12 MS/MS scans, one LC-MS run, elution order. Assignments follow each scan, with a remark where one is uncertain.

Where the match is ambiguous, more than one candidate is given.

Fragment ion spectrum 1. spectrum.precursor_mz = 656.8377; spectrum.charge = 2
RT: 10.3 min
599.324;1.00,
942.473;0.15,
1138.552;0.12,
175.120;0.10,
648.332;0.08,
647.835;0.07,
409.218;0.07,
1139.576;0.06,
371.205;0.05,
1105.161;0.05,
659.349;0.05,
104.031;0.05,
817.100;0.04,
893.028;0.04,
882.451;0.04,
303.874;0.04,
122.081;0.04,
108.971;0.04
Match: DVRPGEAVGAADR [85%]
Intensity explained: 77%
Measured neutral mass: 1311.661 Da
Stretches of unproven order: V2-R3, P4-E6, A7-D12
Fragment matches:
  175.120 y1+
  371.205 b3+
  599.324 y12++
  647.835 p-H2O++
  648.332 p-H2O++ iso1
  659.349 y7+
  942.473 y10+
  1138.552 b12+

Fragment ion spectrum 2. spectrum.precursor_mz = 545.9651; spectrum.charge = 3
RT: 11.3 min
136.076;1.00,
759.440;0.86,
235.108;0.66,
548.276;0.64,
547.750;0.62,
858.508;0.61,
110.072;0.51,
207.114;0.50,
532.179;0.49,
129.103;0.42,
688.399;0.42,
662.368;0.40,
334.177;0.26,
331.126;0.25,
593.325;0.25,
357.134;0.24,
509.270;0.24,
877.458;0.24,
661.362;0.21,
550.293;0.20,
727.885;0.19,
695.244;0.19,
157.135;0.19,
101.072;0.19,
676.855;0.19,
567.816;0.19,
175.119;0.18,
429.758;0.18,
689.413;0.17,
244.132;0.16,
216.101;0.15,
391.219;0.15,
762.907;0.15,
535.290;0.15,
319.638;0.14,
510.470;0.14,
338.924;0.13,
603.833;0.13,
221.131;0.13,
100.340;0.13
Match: unassigned
Measured neutral mass: 1634.873 Da

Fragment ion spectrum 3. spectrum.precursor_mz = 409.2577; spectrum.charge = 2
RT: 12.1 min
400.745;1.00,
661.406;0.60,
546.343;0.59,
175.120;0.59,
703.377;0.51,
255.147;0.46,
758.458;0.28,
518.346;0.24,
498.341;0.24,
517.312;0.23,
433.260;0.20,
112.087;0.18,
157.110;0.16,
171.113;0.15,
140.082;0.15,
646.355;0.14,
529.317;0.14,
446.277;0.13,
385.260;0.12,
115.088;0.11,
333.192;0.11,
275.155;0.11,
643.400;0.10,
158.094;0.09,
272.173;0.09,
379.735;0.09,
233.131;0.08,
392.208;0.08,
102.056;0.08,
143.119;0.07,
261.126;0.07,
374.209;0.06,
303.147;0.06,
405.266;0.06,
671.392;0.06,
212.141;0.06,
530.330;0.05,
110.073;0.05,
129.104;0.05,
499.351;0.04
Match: unknown
Measured neutral mass: 816.501 Da

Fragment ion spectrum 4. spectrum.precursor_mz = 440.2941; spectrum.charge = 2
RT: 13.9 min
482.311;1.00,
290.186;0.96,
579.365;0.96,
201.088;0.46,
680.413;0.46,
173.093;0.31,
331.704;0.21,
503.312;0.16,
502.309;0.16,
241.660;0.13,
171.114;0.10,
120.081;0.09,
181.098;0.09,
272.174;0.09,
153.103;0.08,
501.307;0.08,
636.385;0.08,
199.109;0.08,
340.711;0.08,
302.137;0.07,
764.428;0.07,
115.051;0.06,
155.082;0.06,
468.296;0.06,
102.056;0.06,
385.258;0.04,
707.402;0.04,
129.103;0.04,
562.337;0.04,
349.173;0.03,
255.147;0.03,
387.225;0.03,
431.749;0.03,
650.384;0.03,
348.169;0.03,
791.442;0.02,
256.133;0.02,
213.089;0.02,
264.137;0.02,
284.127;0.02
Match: LGKLPVPR [30%]
Measured neutral mass: 878.574 Da
Fragment matches:
  153.103 b2-H2O+
  171.114 b2+
  255.147 y2-NH3+
  272.174 y2+
  468.296 y4+
Likely co-fragmented peptide: AETPPLPR, 2+, precursor 440.75. Ions: b2+ 201.088, b3+ 302.137, y3+ 385.258, y4+ 482.311, y5+ 579.365, y6+ 680.413

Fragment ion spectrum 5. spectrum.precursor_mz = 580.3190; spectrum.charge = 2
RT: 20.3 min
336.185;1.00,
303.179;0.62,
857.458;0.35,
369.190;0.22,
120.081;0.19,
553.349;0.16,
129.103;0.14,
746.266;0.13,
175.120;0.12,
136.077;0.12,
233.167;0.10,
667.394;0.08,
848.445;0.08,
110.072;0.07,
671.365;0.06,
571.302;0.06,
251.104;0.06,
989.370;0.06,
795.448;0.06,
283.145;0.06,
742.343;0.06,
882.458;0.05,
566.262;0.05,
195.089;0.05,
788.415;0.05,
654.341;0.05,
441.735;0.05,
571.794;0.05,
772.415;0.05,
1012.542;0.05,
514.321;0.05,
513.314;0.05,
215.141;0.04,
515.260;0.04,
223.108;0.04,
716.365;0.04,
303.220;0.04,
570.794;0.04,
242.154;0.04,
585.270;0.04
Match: FILDPRDQR [65%]
Measured neutral mass: 1158.623 Da
Fragment matches:
  120.081 imm F
  175.120 y1+
  233.167 a2+
  303.179 y2+
  336.185 y5++
  369.190 int. DPR
  654.341 y5-NH3+
  671.365 y5+
  857.458 b7+
  882.458 y7-NH3+

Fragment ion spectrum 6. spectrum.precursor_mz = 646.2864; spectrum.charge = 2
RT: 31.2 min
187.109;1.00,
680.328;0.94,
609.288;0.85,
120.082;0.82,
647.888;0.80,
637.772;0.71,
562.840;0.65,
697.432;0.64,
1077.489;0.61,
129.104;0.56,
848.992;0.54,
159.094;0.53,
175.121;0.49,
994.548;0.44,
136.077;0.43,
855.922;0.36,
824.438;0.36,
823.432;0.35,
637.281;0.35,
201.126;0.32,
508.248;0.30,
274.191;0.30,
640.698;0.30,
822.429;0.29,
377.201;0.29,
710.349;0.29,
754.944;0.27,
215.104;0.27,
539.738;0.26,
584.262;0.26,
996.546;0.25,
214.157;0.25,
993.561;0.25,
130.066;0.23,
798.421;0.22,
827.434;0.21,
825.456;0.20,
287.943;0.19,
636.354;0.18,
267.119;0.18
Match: no reliable match
Measured neutral mass: 1290.558 Da

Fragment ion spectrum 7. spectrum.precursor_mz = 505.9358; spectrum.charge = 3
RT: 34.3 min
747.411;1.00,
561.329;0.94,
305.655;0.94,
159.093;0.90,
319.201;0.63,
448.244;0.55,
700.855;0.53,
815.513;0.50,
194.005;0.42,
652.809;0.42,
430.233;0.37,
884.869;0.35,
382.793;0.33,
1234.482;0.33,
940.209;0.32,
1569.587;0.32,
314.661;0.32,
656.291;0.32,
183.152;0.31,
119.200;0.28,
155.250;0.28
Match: EKDPWLWLETAK [90%]
Intensity explained: 42%
Measured neutral mass: 1514.786 Da
Stretches of unproven order: E1-L6, T10-K12
Fragment matches:
  159.093 imm W
  319.201 y3+
  430.233 y4-H2O+
  448.244 y4+
  561.329 y5+
  747.411 y6+

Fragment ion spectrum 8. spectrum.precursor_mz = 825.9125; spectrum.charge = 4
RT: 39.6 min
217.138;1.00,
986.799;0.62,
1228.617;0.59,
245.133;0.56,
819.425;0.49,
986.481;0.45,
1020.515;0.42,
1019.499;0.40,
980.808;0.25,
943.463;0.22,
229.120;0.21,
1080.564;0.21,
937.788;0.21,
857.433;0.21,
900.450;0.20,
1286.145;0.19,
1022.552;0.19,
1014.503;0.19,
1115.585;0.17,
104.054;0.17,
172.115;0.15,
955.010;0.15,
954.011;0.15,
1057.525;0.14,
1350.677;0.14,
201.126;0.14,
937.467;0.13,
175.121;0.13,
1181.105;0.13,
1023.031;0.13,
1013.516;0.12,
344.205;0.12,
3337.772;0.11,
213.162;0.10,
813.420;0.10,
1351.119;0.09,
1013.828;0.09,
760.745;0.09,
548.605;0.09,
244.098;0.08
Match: MLVEEENPEADHSQEYERVILQELMLR [90%]
Intensity explained: 61%
Measured neutral mass: 3299.621 Da
Stretches of unproven order: M1-L2, P8-E9, A10-D11, S13-L26
Fragment matches:
  104.054 imm M
  175.121 y1+
  201.126 int. VE-CO
  213.162 int. LV
  217.138 a2+
  229.120 int. VE
  244.098 int. EN
  245.133 b2+
  344.205 b3+
  819.425 y20+++
  857.433 y21+++
  900.450 y22+++
  943.463 y23+++
  954.011 y15++
  986.481 y24+++
  1013.516 y16-H2O++
  1019.499 y25+++
  1022.552 y16++
  1115.585 y18++
  1228.617 y20++

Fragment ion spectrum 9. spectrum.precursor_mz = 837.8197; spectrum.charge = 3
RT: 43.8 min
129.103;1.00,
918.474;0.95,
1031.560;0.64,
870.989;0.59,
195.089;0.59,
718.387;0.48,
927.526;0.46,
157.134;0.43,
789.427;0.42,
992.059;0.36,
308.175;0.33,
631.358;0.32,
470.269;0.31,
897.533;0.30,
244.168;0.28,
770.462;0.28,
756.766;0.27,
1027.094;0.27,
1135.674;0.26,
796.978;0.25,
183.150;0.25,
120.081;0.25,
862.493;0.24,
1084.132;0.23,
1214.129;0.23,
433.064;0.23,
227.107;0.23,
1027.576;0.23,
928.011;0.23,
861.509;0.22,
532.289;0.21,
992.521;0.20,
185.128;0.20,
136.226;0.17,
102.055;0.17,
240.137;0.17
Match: no confident match
Measured neutral mass: 2510.437 Da

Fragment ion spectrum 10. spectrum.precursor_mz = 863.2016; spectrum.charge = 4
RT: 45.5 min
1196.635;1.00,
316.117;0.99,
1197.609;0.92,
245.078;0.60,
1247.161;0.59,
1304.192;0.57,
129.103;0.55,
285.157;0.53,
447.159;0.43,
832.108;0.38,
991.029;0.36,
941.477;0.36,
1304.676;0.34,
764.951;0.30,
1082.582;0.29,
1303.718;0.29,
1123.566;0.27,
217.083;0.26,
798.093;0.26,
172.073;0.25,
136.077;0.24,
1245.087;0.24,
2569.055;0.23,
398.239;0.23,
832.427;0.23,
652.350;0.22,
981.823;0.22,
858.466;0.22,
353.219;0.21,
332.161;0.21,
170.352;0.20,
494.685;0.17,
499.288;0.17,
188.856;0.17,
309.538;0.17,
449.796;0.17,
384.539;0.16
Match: DEAMIGNIITPMAIVDEQGKIKWLNEYMVK [60%]
Measured neutral mass: 3448.777 Da
Fragment matches:
  129.103 y1-H2O+
  136.077 imm Y
  217.083 a2+
  245.078 b2+
  285.157 int. IGN
  316.117 b3+
  447.159 b4+
  798.093 y20+++
  1082.582 y18++
  1196.635 y20++
  1247.161 y21++

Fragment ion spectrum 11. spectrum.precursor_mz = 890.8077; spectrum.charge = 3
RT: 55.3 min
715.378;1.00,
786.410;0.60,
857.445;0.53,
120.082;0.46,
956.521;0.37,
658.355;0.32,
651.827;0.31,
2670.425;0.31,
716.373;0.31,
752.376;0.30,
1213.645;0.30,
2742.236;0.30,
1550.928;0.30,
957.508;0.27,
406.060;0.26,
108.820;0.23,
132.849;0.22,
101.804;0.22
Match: EIMGLSDPALAGFEAIVVAAGPLASDR [60%]
Measured neutral mass: 2669.401 Da
Fragment matches:
  120.082 imm F
  658.355 y6+
  715.378 y7+
  786.410 y8+
  857.445 y9+
  956.521 y10+

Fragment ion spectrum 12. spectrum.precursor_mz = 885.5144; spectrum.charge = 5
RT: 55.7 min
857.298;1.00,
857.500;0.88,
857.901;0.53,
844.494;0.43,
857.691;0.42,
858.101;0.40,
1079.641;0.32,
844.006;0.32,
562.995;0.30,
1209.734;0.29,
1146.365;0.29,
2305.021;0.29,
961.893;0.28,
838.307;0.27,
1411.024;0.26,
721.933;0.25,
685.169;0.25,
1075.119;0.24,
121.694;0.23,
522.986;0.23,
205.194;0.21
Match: no reliable match
Measured neutral mass: 4422.536 Da

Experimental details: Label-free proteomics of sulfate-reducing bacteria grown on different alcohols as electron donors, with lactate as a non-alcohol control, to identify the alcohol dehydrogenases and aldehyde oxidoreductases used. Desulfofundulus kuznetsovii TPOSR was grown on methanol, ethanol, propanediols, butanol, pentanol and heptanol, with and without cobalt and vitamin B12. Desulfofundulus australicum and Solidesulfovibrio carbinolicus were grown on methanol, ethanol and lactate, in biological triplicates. Recorded for this sample: material: cells; genotype: wild type; treatment: electron donor: ethanol; dose: 20 mM; medium: sulfate basal medium with cobalt and vitamin B12; time: mid-exponential phase. Digested with trypsin. The instrument in this experiment was Orbitrap Exploris 480; ions were fragmented by HCD.